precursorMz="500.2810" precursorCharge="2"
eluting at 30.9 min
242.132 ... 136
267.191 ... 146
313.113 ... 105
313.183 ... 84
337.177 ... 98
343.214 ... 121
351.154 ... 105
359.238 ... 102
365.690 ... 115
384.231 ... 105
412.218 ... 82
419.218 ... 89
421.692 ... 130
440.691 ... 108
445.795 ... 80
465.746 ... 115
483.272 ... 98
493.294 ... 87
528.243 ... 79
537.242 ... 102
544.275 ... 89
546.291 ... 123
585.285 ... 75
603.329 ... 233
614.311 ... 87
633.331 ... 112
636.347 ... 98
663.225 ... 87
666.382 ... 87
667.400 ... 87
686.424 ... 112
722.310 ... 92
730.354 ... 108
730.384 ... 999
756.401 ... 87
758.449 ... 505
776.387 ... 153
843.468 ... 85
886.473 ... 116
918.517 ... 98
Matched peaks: y6++ 365.690 | y5+ 633.331 | y6-CH4SO+ 666.382 | y6+ 730.384 | y7+ 843.468
Proposed peptides:
1. GVIPM[Oxidation]IPEK - 90%
Modified residues: oxidation on M5
Formula: C45H78N10O13S
Precursor mass error: +0.4 ppm
Explained intensity: 25%
Taxon: Brucella abortus
Precursor neutral mass: 998.547 Da

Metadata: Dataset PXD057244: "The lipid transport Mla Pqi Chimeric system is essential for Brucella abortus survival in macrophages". The sample was taken from Brucella abortus. Conditions of this sample: material: cell lysate; extract: Strep-tag affinity pull-down of MpcA (MagStrep XT beads). Peptides were produced with trypsin as the protease. Acquisition was done on timsTOF Pro.